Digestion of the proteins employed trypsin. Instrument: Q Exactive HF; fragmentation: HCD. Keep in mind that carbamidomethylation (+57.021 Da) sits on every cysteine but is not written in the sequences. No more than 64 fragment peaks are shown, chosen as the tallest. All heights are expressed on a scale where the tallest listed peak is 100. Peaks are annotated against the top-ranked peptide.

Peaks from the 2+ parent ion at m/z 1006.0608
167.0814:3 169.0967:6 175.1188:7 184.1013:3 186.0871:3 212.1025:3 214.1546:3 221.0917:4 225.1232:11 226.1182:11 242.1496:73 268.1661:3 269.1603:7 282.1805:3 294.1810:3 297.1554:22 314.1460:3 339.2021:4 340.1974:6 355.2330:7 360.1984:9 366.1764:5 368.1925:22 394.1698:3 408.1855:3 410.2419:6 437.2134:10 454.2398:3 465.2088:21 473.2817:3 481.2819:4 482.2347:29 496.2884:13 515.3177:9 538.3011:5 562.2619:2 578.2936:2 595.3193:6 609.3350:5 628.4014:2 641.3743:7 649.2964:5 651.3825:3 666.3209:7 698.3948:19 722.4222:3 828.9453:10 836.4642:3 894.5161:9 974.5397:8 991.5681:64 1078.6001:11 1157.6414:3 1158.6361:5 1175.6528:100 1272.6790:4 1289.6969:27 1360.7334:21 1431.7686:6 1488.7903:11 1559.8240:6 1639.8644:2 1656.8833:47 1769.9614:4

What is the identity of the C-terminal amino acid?
Arginine (R)

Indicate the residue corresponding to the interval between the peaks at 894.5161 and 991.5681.
The peaks are 97.0520 apart, matching proline (P) with residue mass 97.0528.

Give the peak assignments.
y12 at 1175.6528; b2 at 242.1496; y10 at 991.5681; y18 at 1656.8833; int. PAGAAN at 482.2347; y13 at 1289.6969; int. PAGAA at 368.1925; int. PAGA at 297.1554; y14 at 1360.7334; y7 at 698.3948; y10++ at 496.2884; int. PAG at 226.1182; b2-NH3 at 225.1232; y11 at 1078.6001; y16 at 1488.7903; y18++ at 828.9453; y9 at 894.5161; y3 at 360.1984; y10-NH3 at 974.5397; y6 at 641.3743; y1 at 175.1188; b3 at 355.2330; int. PA at 169.0967; y17 at 1559.8240; int. QIPA at 410.2419; y15 at 1431.7686; y12-NH3 at 1158.6361; y13-NH3 at 1272.6790; int. QIP at 339.2021; y19 at 1769.9614; int. PPV at 294.1810; a2 at 214.1546; b8 at 722.4222; b7 at 651.3825; y12-H2O at 1157.6414; int. NP at 212.1025; y4 at 473.2817; int. GAAN at 314.1460; int. IPA at 282.1805; b9 at 836.4642; int. AN at 186.0871; y18-NH3 at 1639.8644

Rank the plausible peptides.
LQIPAGAANPSPPVGPALGQR (0.99)

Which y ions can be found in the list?
y1, y3, y4, y6, y7, y9, y10, y11, y12, y13, y14, y15, y16, y17, y18 and y19.

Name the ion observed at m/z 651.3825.
m/z 651.3825 is b7: the first 7 residues (LQIPAGA), charge 1+.

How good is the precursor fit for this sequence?
With a calculated m/z of 1006.0578, the error comes to +3.0 ppm.

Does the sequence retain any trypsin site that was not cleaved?
Count: 0.